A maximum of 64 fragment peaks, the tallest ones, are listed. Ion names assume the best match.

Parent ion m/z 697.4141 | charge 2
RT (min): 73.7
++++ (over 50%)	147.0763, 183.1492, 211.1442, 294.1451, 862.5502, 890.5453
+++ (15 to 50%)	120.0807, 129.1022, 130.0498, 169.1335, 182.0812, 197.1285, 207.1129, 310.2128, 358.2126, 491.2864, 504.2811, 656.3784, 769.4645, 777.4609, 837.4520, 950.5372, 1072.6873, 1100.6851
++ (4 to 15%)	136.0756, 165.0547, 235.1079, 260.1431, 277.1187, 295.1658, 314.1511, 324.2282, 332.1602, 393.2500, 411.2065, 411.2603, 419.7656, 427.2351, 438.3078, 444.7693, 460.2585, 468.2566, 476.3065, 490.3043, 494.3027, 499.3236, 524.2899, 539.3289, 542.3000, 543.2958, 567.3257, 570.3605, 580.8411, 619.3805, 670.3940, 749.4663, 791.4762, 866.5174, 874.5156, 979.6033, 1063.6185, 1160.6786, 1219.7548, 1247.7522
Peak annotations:
147.0763 → y1 +Q
294.1451 → y2 +F
504.2811 → y4 +PI
197.1285 → b2 +VP
468.2566 → b4 +DR
567.3257 → b5 +V
777.4609 → b7 +PL
890.5453 → b8 +I
494.3027 → b9^2 +P
1100.6851 → b10 +I
1247.7522 → b11 +F
130.0498 → y1-17
277.1187 → y2-17
169.1335 → a2
539.3289 → a5
749.4663 → a7
862.5502 → a8
1072.6873 → a10
1219.7548 → a11
310.2128 → internal VPL
324.2282 → internal PLI
358.2126 → internal PIF
120.0807 → imm. F
First choice: VPDRVPLIPIFQ
Estimated confidence: 0.99
Other possibilities: n/a
Mods: none
Molecular formula: C67H108N16O16
Monoisotopic mass: 1392.8129 Da
Mass error: +0.5 ppm
Bonds covered: 8 of 11
Observed mass: 1392.814 Da
Cleavage: one end was not made by the enzyme
Stretches of unproven order: V1-P2, D3-R4, P6-L7

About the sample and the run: Proteolysis was carried out with trypsin. The mass spectrometer used was Orbitrap Exploris 480, with HCD as the fragmentation method.